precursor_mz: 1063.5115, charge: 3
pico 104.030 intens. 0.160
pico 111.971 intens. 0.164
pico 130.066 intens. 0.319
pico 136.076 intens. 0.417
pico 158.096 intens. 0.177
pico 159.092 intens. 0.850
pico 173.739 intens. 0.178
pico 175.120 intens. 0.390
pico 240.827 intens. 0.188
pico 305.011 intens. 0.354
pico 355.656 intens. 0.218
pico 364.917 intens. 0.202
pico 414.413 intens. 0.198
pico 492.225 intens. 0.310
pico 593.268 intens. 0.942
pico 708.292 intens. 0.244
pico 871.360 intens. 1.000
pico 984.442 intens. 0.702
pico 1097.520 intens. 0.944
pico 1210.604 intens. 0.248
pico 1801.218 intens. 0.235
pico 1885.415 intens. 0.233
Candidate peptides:
1. WASSYLTEAGREENAAELLLLYDTGMER (probable, 90%)
Modified residues: none
Chemical formula: C139H214N36O48S
Matched intensity: 70%
Bond coverage: 8 of 27
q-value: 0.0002
Taxon: Bacillus subtilis
Peak identities: 175.120: y(1), 492.225: y(4), 593.268: y(5), 708.292: y(6), 871.360: y(7), 984.442: y(8), 1097.520: y(9), 1210.604: y(10), 136.076: Imm-Y, 159.092: Imm-W

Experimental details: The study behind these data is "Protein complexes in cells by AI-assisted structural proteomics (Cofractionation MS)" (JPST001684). The sample derives from Bacillus subtilis subsp. subtilis str. 168. Recorded for this sample: strain: 168. Peptides were generated by digestion with trypsin. Measured on Q Exactive.